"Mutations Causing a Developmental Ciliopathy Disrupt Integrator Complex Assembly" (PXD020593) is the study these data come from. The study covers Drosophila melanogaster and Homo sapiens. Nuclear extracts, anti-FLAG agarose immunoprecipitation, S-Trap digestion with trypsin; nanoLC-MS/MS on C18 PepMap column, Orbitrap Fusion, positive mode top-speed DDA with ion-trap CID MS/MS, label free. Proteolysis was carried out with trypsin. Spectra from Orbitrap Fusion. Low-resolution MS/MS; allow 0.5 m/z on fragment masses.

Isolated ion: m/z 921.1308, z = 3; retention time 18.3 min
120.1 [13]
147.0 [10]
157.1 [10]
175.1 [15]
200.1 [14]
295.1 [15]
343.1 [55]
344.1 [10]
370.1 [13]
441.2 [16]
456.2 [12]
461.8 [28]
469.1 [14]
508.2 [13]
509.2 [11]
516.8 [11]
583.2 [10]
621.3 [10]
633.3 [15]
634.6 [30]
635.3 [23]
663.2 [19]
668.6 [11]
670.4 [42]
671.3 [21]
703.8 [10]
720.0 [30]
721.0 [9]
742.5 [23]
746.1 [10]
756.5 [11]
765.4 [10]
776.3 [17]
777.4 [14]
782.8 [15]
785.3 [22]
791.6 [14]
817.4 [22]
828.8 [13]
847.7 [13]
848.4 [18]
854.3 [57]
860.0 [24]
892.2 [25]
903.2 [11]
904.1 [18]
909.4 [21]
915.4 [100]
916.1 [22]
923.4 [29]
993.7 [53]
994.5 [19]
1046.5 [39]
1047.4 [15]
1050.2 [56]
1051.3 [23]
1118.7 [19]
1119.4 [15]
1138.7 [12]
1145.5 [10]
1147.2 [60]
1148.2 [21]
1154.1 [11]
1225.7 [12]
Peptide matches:
  SPQGVGHLGGSTSIFASQQHNSQLPAR (prob. 0.99)
Molecular formula: C117H185N39O39; Theoretical neutral mass: 2760.3692 Da; Explained intensity: 47%; Backbone bonds with an ion: 14 of 26; Protein: Protein split ends (spen, Q8SX83); Species: Drosophila melanogaster; Measured neutral mass: 2760.371 Da; Residues the ladder does not order: S1-G4, G9-S13, F15-A16, S17-Q19, S22-Q23, P25-A26
Assignments: 120.1 -> imm. F, 175.1 -> y1, 295.1 -> b3-18, 343.1 -> y3, 370.1 -> b4, 441.2 -> a5, 456.2 -> y4, 461.8 -> y8^2, 469.1 -> b5, 508.2 -> b6-18, 583.2 -> b13^2, 633.3 -> y11^2, 663.2 -> b7, 671.3 -> y6, 742.5 -> y13^2, 776.3 -> b8, 785.3 -> y7, 915.4 -> precursor-18^3, 993.7 -> y19^2, 1046.5 -> b21^2, 1050.2 -> y20^2, 1118.7 -> y21^2, 1147.2 -> y22^2